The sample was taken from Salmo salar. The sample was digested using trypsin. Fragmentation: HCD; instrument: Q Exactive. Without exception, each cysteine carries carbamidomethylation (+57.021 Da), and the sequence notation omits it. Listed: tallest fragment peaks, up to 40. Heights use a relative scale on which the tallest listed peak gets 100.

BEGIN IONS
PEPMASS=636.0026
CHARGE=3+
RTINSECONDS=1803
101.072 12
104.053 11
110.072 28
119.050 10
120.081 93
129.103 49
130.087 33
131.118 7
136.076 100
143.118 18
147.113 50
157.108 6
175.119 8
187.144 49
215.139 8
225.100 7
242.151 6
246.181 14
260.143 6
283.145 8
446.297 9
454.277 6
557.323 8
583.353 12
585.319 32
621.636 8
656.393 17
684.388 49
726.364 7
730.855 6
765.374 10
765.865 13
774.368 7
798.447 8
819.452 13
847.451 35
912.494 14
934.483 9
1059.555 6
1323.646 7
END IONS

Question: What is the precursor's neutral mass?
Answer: The m/z less the proton mass (1.00728), all multiplied by 3, is 1904.986 Da.

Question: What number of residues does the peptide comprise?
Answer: It has 16 residues.

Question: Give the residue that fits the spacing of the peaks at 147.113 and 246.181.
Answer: Gap 99.068: valine (V), residue mass 99.068.

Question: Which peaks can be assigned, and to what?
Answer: 101.072 -> Q immonium | 104.053 -> M immonium | 110.072 -> H immonium | 120.081 -> F immonium | 129.103 -> y(1)-H2O | 130.087 -> y(1)-NH3 | 136.076 -> Y immonium | 147.113 -> y(1) | 175.119 -> b(3)-H2O++ | 215.139 -> y(4)-NH3++ | 225.100 -> internal-HS | 246.181 -> y(2) | 446.297 -> y(4) | 454.277 -> b(4) | 557.323 -> a(5) | 583.353 -> y(5) | 585.319 -> b(5) | 656.393 -> a(6) | 684.388 -> b(6) | 730.855 -> b(12)++ | 765.374 -> b(13)-H2O++ | 765.865 -> b(13)-NH3++ | 774.368 -> b(13)++ | 798.447 -> y(7) | 819.452 -> a(7) | 847.451 -> b(7) | 912.494 -> y(8) | 1059.555 -> y(9) | 1323.646 -> b(11)

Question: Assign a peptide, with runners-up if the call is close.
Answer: RPLSMVYFNSQHSIVK [0.99]